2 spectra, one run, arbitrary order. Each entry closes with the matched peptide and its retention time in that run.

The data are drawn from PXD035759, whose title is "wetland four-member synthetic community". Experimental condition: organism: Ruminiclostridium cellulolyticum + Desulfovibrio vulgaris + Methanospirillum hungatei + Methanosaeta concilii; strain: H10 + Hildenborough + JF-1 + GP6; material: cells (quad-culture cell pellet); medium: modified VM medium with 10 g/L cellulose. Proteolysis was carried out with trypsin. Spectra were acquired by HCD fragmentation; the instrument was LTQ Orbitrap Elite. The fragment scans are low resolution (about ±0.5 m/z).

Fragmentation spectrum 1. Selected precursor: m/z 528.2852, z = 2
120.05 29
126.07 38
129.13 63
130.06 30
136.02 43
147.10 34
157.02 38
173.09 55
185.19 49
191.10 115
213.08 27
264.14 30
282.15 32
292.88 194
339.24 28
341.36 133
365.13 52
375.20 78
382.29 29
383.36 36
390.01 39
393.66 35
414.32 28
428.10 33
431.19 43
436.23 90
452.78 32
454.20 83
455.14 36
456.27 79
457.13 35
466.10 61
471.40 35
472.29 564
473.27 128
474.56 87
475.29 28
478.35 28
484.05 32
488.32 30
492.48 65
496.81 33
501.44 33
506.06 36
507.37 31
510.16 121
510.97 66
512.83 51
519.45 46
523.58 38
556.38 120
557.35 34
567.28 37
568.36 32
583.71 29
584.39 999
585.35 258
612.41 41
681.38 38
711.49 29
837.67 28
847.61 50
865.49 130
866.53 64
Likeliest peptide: RWLQPPSTA, 99%
Fragment assignments: 129.13 (a1+), 173.09 (y2-H2O+), 191.10 (y2+), 292.88 (b4++), 341.36 (b5++), 375.20 (y4+), 454.20 (y5-H2O+), 456.27 (b3+), 472.29 (y5+), 473.27 (y5+ M+1), 556.38 (a4+), 567.28 (b4-NH3+), 584.39 (b4+), 585.35 (b4+ M+1), 681.38 (b5+), 865.49 (b7+), 866.53 (b7+ M+1)
Eluted at 26.7 min

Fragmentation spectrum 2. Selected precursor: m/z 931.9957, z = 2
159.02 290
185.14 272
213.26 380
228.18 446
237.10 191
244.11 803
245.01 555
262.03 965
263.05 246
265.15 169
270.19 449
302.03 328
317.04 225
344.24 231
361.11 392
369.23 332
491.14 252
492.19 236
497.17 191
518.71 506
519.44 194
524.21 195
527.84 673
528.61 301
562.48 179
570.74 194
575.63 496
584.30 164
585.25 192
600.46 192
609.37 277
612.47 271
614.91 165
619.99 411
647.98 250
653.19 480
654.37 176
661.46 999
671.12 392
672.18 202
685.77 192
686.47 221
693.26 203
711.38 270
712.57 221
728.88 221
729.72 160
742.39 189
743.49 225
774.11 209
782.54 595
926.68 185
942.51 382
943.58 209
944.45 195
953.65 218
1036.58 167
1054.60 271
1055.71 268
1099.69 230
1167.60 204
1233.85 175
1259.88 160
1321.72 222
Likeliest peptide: VGLVKDVAGNTLATYVQD, 99%
Fragment assignments: 244.11 (y2-H2O+), 262.03 (y2+), 270.19 (b3+), 344.24 (y3-NH3+), 361.11 (y3+), 369.23 (b4+), 524.21 (y4+), 527.84 (b11++), 584.30 (a6+ or b12++), 612.47 (b6+), 619.99 (b13++), 711.38 (b7+), 782.54 (b8+), 953.65 (b10+), 1036.58 (b11-H2O+), 1054.60 (b11+), 1167.60 (b12+), 1321.72 (b14-H2O+)
Eluted at 46.6 min